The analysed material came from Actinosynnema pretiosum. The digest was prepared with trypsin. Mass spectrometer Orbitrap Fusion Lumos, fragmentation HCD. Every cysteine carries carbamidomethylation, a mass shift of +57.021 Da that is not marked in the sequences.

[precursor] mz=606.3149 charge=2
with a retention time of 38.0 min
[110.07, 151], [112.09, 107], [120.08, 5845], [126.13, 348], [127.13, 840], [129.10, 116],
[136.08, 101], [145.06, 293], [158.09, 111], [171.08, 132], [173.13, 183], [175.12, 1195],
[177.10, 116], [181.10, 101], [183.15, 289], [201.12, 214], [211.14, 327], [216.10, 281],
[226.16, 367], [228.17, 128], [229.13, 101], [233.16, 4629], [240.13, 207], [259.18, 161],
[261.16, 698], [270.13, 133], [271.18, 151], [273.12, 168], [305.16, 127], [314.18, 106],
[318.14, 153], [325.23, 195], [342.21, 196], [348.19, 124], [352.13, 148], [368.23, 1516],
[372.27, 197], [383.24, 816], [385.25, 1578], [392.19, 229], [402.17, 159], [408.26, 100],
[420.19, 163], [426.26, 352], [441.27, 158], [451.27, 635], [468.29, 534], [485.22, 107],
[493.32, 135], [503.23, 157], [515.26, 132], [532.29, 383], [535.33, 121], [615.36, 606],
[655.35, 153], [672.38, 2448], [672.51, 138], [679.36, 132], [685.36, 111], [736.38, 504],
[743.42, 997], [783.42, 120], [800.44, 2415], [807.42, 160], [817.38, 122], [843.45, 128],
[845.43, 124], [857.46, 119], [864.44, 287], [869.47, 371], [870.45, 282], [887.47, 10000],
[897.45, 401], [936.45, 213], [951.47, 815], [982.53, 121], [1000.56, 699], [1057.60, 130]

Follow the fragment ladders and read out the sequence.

With m/z 606.3149 and charge 2+, the precursor has a neutral mass of 1210.615 Da.

y-ion series, C-terminus onward, starting at 19.018 (water plus a proton):
y1 175.12: +156.10 = R
y3 385.25: +210.13 = a mass that would fit L/I + P
y4 532.29: +147.04 = M(+15.99)
y5 679.36: +147.07 = F
y6 736.38: +57.02 = G
y7 807.42: +71.04 = A
y8 864.44: +57.02 = G
y9 951.47: +87.03 = S
End of the y ladder to MH+: 260.15 = a mass that would fit F + L/I

b-ion series, N-terminus onward, starting at 1.007 (a proton):
b2 261.16: +260.15 = a mass that would fit F + L/I
b3 348.19: +87.03 = S

Partial sequence: [gap 260.15]SGAGFM[Oxidation][gap 210.13]R.

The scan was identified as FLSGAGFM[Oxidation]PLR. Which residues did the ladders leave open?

FL accounts for the 260.15 gap (calc. 260.152).
PL accounts for the 210.13 gap (calc. 210.137).
Its calculated mass is 1210.617 Da, and the precursor gives 1210.615.

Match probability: 0.99
Matched peaks:
887.47 → y9-CH4SO
120.08 → imm. F
233.16 → a2
672.38 → y6-CH4SO
800.44 → y8-CH4SO
385.25 → y3
368.23 → y3-NH3
175.12 → y1
743.42 → y7-CH4SO
951.47 → y9
1000.56 → y10-CH4SO
261.16 → b2
615.36 → y5-CH4SO
468.29 → y4-CH4SO
736.38 → y6
532.29 → y4
864.44 → y8
216.10 → internal-SGA
273.12 → internal-SGAG
807.42 → y7
271.18 → y2-NH3
352.13 → internal-GFM[Oxidation]
679.36 → y5
515.26 → b6-H2O
348.19 → b3
158.09 → y1-NH3
112.09 → imm. R-NH3